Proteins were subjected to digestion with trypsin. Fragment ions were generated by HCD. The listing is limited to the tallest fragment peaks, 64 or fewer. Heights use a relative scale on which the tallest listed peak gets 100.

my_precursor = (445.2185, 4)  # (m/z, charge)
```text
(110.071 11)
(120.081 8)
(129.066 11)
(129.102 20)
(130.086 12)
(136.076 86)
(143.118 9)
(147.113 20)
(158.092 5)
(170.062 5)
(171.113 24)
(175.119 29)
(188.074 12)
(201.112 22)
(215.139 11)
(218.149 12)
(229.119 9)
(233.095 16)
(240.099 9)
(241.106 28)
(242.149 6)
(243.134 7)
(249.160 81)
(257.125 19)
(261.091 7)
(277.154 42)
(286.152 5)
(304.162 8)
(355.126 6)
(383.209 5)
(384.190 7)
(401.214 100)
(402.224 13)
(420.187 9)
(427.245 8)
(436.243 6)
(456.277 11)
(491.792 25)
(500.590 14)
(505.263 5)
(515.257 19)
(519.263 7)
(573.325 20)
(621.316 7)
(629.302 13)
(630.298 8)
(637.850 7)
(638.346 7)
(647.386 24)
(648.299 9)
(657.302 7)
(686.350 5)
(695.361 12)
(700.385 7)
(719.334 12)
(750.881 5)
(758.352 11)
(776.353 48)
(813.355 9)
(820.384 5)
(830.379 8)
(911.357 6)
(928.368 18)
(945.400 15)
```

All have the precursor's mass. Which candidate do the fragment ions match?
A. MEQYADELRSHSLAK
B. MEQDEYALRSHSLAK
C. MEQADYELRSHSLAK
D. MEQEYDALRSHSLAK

MEQDEYALRSHSLAK, option B. How many b and y ions does each candidate match? 5 for A, 8 for B, 5 for C and 6 for D.

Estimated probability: 99%
Annotation: y_1 = 147.113, y_2 = 218.149, y_8(2+) = 456.277, y_9(2+) = 491.792, y_10(2+) = 573.325, y_11(2+) = 637.850, y_12(2+) = 695.361, b_2 = 261.091, y_1-H2O = 129.102, y_1-NH3 = 130.086, y_12-H2O(2+) = 686.350, y_13-NH3(2+) = 750.881, a_2 = 233.095, imm(H) = 110.071, imm(Y) = 136.076, y_11(2+) iso1 = 638.346